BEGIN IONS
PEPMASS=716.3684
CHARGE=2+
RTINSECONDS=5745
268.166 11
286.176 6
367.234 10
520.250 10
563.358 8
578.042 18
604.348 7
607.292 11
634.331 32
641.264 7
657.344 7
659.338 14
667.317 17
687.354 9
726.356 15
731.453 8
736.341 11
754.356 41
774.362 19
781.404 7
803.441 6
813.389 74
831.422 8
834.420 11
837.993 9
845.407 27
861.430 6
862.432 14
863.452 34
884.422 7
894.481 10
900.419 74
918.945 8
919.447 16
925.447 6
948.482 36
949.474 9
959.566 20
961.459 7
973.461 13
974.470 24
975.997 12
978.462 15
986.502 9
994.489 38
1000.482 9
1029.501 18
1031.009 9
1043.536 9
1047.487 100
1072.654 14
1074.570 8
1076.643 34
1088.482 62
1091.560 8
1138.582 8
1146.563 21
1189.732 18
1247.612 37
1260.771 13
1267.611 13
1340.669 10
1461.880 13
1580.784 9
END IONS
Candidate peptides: {"AITVFSPDGHLFQ": 0.99}
PTMs: none; Molecular formula: C67H98N16O19; Mass error: +2.0 ppm; Bonds covered: 7 of 12; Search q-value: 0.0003; Order taken from the database: A1-I2, P7-D8, G9-L11, F12-Q13
Identified fragments: [(268.166, "b3-H2O"), (286.176, "b3"), (367.234, "b4-H2O"), (520.250, "int(PDGHL)"), (634.331, "b12-H2O 2+"), (667.317, "int(PDGHLF)"), (813.389, "y7"), (831.422, "b8"), (900.419, "y8"), (1047.487, "y9"), (1138.582, "b11"), (1146.563, "y10"), (1247.612, "y11")]

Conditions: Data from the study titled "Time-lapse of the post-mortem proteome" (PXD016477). Material from Mus musculus was analysed. Recorded for this sample: strain: CBB6F1; material: mandible (dentary); genotype: wild type; treatment: post-mortem at 21 °C; time: 24 h post-mortem. The protease here was trypsin. The mass spectrometer used for acquisition was Q Exactive.